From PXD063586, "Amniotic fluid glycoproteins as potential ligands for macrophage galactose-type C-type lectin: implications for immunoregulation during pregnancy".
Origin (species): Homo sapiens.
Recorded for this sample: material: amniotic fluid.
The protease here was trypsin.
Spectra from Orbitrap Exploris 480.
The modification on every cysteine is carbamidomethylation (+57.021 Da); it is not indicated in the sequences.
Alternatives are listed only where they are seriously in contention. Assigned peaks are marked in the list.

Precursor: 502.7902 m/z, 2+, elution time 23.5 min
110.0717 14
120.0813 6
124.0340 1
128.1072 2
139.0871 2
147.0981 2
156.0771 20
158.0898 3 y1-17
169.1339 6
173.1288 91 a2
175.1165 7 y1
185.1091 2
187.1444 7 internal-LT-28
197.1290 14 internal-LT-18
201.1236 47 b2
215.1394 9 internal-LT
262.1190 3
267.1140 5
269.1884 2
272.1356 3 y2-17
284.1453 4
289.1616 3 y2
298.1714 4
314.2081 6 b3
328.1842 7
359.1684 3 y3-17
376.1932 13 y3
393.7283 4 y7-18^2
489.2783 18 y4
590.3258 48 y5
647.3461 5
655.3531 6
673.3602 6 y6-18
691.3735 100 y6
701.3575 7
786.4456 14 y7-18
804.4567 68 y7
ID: SLLTTLSNR
Match confidence: very strong, 99%
Modified residues: none
Theoretical neutral mass: 1003.5662 Da
Matched intensity: 83%
Source protein: Vitamin D-binding protein (GC, P02774)
Position in protein: 210-218
Precursor neutral mass: 1003.566 Da
Cleavage: one end was not made by the enzyme
Order not fixed by the main ion series: S1-L2